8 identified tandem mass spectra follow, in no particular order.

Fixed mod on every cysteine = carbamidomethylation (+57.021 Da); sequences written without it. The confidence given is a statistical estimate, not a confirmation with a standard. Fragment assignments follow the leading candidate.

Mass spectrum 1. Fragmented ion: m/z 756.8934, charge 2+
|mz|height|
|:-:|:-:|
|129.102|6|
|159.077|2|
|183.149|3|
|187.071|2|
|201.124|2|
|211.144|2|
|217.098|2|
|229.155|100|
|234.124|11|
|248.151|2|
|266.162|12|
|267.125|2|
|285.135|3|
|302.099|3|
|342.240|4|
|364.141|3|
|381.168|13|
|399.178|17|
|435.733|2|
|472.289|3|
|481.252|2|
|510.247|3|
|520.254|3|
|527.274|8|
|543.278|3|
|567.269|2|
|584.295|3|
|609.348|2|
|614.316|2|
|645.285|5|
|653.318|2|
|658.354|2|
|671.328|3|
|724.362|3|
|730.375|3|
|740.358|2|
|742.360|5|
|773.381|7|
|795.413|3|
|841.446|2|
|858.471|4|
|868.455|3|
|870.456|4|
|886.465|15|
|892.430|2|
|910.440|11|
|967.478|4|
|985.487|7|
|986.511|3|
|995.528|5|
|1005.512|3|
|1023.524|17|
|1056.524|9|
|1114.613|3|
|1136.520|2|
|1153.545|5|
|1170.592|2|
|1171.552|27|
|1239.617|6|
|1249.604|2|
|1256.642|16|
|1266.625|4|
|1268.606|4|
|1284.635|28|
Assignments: 229.155 -> y2, 1284.635 -> b12, 1171.552 -> b11, 399.178 -> b3, 1256.642 -> a12, 381.168 -> b3-H2O, 266.162 -> int(HK), 234.124 -> a2, 1056.524 -> b10, 527.274 -> b4, 985.487 -> b9, 742.360 -> b7, 1153.545 -> b11-H2O, 967.478 -> b9-H2O, 1266.625 -> b12-H2O, 870.456 -> b8, 342.240 -> y3, 302.099 -> int(DAD), 671.328 -> b6, 1114.613 -> y11, 584.295 -> b5, 986.511 -> y10, 520.254 -> b10-NH3++, 285.135 -> int(FH), 510.247 -> b4-NH3, 435.733 -> b8++, 187.071 -> int(DA), 211.144 -> y2-H2O, 567.269 -> b5-NH3, 653.318 -> b6-H2O, 159.077 -> int(SA)
Sequence: NFHKGSAKDADLPL, 0.99
Elemental formula: C67H105N19O21 | Explained intensity: 70% | Cleavages seen: 10 of 13 | Source protein: Galectin (lec-5, G5EFI4) | Precursor neutral mass: 1511.772 Da | Order not shown by the fragments: N1-H3, P13-L14

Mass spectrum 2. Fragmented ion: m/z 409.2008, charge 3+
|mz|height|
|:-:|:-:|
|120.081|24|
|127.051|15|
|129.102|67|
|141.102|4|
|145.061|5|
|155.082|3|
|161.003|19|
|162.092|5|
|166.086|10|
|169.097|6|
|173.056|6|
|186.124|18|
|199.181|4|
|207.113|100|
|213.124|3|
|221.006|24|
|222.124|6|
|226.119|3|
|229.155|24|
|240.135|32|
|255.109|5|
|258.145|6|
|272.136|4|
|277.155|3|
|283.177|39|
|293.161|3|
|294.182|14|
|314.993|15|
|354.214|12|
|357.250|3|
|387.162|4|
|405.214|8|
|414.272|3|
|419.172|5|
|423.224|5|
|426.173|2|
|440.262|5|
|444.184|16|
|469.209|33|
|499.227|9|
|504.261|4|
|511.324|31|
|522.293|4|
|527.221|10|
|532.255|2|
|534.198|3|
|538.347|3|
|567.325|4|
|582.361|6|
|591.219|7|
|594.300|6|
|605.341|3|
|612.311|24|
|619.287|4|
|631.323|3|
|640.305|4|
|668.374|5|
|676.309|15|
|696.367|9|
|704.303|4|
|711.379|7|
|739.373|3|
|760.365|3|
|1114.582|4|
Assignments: 120.081 -> Imm-F, 444.184 -> b4, 676.309 -> a6, 294.182 -> y2, 527.221 -> b5-CH4SO, 166.086 -> y1, 405.214 -> y3-H2O, 591.219 -> b5, 173.056 -> b2, 145.061 -> a2, 423.224 -> y3, 640.305 -> b6-CH4SO, 522.293 -> y4, 704.303 -> b6, 277.155 -> y2-NH3, 739.373 -> b7-CH4SO, 426.173 -> b4-H2O
Sequence: GDDRM(+15.99)LVEKF, 0.90
Elemental formula: C52H84N14O18S | Explained intensity: 19% | Cleavages seen: 7 of 9 | Source protein: Propionyl-CoA carboxylase alpha chain, mitochondrial (pcca-1, Q19842) | Precursor neutral mass: 1224.581 Da | Order not shown by the fragments: G1-D2, D3-R4

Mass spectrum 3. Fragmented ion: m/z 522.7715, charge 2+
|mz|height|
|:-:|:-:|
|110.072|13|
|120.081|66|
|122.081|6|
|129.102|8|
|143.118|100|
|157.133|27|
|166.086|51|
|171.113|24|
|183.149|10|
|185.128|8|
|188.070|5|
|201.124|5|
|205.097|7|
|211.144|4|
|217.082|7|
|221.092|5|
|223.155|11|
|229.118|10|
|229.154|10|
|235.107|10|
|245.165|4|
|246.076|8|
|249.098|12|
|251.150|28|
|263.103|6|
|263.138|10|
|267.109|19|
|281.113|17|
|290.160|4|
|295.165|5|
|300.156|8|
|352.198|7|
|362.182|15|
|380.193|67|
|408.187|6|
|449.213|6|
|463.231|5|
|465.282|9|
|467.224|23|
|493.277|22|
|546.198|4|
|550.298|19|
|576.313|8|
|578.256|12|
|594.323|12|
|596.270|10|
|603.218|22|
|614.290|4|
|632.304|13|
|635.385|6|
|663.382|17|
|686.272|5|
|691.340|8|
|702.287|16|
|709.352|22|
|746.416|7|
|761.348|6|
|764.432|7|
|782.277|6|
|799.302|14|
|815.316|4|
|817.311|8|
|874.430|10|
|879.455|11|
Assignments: 143.118 -> a2, 380.193 -> int(LEH), 120.081 -> Imm-F, 166.086 -> y1, 251.150 -> int(HL), 171.113 -> b2, 467.224 -> int(HLTD), 493.277 -> int(LLEH), 550.298 -> b5, 267.109 -> int(EH), 281.113 -> y2, 663.382 -> b6, 362.182 -> int(LEH-H2O), 110.072 -> Imm-H, 632.304 -> y5, 249.098 -> int(EH-H2O), 223.155 -> int(HL-CO), 879.455 -> b8, 874.430 -> y7, 352.198 -> int(HLT), 217.082 -> int(TD), 764.432 -> b7, 746.416 -> b7-H2O, 761.348 -> y6, 635.385 -> a6, 263.103 -> y2-H2O, 614.290 -> y5-H2O
Sequence: GLLEHLTDF, 0.99
Elemental formula: C48H73N11O15 | Explained intensity: 64% | Cleavages seen: 7 of 8 | Source protein: RRM domain-containing protein (hrpc-1, Q9TZI2) | Precursor neutral mass: 1043.528 Da | Order not shown by the fragments: G1-L2

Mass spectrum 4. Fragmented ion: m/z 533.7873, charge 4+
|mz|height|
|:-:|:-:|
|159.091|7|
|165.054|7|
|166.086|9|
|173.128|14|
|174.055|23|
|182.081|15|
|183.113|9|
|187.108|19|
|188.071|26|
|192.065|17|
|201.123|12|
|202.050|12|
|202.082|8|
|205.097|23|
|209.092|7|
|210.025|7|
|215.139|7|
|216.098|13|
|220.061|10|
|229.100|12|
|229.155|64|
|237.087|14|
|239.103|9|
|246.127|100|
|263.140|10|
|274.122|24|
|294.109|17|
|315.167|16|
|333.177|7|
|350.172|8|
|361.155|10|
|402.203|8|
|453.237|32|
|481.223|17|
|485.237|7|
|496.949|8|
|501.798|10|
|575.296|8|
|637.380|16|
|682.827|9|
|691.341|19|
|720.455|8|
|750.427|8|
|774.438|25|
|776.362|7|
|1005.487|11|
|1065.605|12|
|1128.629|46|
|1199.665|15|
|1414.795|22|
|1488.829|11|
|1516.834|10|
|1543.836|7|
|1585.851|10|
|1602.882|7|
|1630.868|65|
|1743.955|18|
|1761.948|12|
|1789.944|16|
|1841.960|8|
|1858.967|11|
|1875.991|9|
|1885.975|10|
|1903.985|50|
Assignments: 246.127 -> a2, 229.155 -> y2, 1903.985 -> b17, 274.122 -> b2, 1789.944 -> b16, 1761.948 -> a16, 1885.975 -> b17-H2O, 501.798 -> y9++, 361.155 -> b3, 1875.991 -> a17, 776.362 -> b7
Sequence: CLSESKAPKEHGVRPINPL, 0.90
Elemental formula: C92H154N28O28S | Explained intensity: 29% | Cleavages seen: 6 of 18 | Source protein: Nucleolin homolog 1 (nucl-1, O45181) | Precursor neutral mass: 2131.120 Da | Order not shown by the fragments: C1-L2, E4-A7, P8-E10, H11-I16, P18-L19

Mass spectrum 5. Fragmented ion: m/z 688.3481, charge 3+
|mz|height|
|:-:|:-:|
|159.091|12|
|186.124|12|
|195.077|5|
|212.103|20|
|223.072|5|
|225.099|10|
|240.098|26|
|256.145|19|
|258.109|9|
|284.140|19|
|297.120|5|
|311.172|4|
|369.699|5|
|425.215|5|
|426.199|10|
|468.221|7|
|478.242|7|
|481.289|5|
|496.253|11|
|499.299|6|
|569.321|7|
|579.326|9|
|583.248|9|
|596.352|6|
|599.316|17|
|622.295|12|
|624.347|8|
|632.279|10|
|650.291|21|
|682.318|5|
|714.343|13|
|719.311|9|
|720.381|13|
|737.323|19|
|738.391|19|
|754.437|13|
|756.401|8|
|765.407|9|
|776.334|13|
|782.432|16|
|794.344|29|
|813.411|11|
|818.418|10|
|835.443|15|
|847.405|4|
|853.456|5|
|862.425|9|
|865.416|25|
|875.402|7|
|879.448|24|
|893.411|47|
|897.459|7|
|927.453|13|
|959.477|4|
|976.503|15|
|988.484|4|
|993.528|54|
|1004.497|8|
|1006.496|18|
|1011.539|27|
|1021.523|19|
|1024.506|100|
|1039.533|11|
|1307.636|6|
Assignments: 1024.506 -> y10, 1011.539 -> a9, 240.098 -> b2-H2O, 650.291 -> int(PNVDSH), 738.391 -> b7-H2O, 1021.523 -> b9-H2O, 1006.496 -> y10-H2O, 599.316 -> y6, 835.443 -> b8-H2O, 927.453 -> y9, 714.343 -> y7, 159.091 -> Imm-W, 1039.533 -> b9, 496.253 -> b5-H2O, 813.411 -> y8, 426.199 -> b4-NH3, 258.109 -> b2, 756.401 -> b7, 624.347 -> b6-H2O, 1307.636 -> y12, 853.456 -> b8, 425.215 -> b4-H2O, 369.699 -> b7-H2O++, 297.120 -> b3-H2O, 311.172 -> int(PNV)
Sequence: EQGKAKNPWPNVDSHSGVL, 0.90
Elemental formula: C90H139N27O29 | Explained intensity: 44% | Cleavages seen: 8 of 18 | Source protein: Probable citrate synthase, mitochondrial (cts-1, P34575) | Precursor neutral mass: 2062.022 Da | Order not shown by the fragments: E1-Q2, G3-N7, S14-L19

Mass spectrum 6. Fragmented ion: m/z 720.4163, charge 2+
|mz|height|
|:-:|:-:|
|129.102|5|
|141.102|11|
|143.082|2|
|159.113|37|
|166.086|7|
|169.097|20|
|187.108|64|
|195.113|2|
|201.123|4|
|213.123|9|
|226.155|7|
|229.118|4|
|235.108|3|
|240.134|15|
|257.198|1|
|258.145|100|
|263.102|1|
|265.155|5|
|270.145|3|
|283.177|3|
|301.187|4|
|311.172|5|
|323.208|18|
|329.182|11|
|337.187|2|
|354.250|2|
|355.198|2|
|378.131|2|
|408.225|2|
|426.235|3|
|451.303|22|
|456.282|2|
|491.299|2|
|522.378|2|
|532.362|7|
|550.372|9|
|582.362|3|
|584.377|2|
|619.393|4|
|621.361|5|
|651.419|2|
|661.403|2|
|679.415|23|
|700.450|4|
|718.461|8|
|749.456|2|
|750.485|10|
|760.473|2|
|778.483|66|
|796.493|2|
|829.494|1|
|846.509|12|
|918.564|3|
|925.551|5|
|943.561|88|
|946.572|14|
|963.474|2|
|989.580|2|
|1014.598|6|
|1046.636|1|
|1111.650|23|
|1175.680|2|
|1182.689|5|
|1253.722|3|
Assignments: 258.145 -> b3, 943.561 -> y8, 187.108 -> b2, 159.113 -> a2, 1111.650 -> y10, 679.415 -> int(PPKKVE), 451.303 -> int(PPKK), 169.097 -> b2-H2O, 323.208 -> int(PPK), 240.134 -> b3-H2O, 846.509 -> y7, 329.182 -> b4, 550.372 -> int(PPKKV), 226.155 -> int(PK), 166.086 -> y1, 1014.598 -> y9, 265.155 -> y2, 925.551 -> y8-H2O, 311.172 -> b4-H2O, 1182.689 -> y11, 621.361 -> y5, 301.187 -> a4, 619.393 -> int(PAPPKK), 229.118 -> int(VE), 201.123 -> int(VE-CO), 582.362 -> int(PKKVE), 426.235 -> b5, 1253.722 -> y12, 354.250 -> int(PKK), 749.456 -> y6, 1175.680 -> b12, 408.225 -> b5-H2O, 491.299 -> int(PAPPK), 143.082 -> int(AA), 195.113 -> int(PP), 337.187 -> int(APAP), 456.282 -> int(KVEV), 257.198 -> int(KK), 1046.636 -> b11
Sequence: SVAAPAPPKKVEVF, 0.99
Elemental formula: C68H110N16O18 | Explained intensity: 76% | Cleavages seen: 11 of 13 | Source protein: NADH-ubiquinone oxidoreductase 75 kDa subunit, mitochondrial (nuo-5, Q9N4Y8) | Precursor neutral mass: 1438.818 Da | Order not shown by the fragments: S1-V2, K10-V11

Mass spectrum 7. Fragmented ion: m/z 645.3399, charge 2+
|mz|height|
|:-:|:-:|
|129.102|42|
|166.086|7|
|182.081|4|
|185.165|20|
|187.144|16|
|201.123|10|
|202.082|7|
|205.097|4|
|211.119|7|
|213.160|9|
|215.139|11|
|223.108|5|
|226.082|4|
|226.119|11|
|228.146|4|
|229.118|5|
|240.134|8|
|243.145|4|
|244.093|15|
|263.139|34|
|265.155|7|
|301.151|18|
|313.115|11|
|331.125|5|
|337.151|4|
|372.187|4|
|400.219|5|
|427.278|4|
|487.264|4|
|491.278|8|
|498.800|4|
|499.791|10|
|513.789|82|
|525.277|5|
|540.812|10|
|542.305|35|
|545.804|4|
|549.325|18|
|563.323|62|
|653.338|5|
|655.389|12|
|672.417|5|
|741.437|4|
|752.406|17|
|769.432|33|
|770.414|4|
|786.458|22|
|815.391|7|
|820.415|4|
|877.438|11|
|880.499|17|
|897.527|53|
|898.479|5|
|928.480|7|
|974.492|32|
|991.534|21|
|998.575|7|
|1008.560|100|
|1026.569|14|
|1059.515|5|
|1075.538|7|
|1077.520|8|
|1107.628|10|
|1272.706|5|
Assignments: 263.139 -> y2, 185.165 -> a2, 213.160 -> b2, 1077.520 -> y9, 166.086 -> y1, 1059.515 -> y9-H2O
Sequence: VIENKEGEKPF, 0.90
Elemental formula: C58H92N14O19 | Explained intensity: 9% | Cleavages seen: 3 of 10 | Source protein: Probable arginine--tRNA ligase, cytoplasmic (rars-1, Q19825) | Precursor neutral mass: 1288.665 Da | Order not shown by the fragments: V1-I2, E3-K9

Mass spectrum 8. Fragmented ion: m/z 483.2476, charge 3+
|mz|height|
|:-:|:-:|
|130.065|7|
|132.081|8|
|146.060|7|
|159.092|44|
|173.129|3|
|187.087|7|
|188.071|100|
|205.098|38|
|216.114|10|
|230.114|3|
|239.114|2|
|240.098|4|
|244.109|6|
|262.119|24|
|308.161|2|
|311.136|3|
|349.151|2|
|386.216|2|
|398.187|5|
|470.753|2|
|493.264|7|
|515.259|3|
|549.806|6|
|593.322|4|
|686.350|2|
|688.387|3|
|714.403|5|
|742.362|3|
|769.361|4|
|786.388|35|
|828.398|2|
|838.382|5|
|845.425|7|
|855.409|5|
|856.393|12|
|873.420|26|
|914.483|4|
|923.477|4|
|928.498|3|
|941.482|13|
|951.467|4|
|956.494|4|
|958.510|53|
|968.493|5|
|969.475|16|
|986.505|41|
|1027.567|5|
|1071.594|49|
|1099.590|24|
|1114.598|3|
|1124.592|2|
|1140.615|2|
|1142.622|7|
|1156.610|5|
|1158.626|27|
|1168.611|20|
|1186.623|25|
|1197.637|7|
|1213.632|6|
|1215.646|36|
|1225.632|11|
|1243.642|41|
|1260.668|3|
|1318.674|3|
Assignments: 958.510 -> a8, 1071.594 -> a9, 159.092 -> Imm-W, 986.505 -> b8, 1243.642 -> b11, 205.098 -> y1, 1215.646 -> a11, 786.388 -> b6, 1158.626 -> a10, 873.420 -> b7, 1186.623 -> b10, 262.119 -> y2, 1099.590 -> b9, 1168.611 -> b10-H2O, 969.475 -> b8-NH3, 856.393 -> b7-NH3, 1225.632 -> b11-H2O, 187.087 -> y1-H2O, 845.425 -> a7, 244.109 -> y2-H2O, 855.409 -> b7-H2O, 968.493 -> b8-H2O, 769.361 -> b6-NH3, 230.114 -> b2, 515.259 -> b4, 349.151 -> y3, 386.216 -> b3
Sequence: TQRERDSLISGW, 0.99
Elemental formula: C61H98N20O21 | Explained intensity: 68% | Cleavages seen: 9 of 11 | Source protein: Phosphoethanolamine N-methyltransferase 2 (pmt-2, Q22993) | Precursor neutral mass: 1446.721 Da | Order not shown by the fragments: T1-Q2, R5-D6

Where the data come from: Sample source (organism): Caenorhabditis elegans. Digestion was done with chymotrypsin.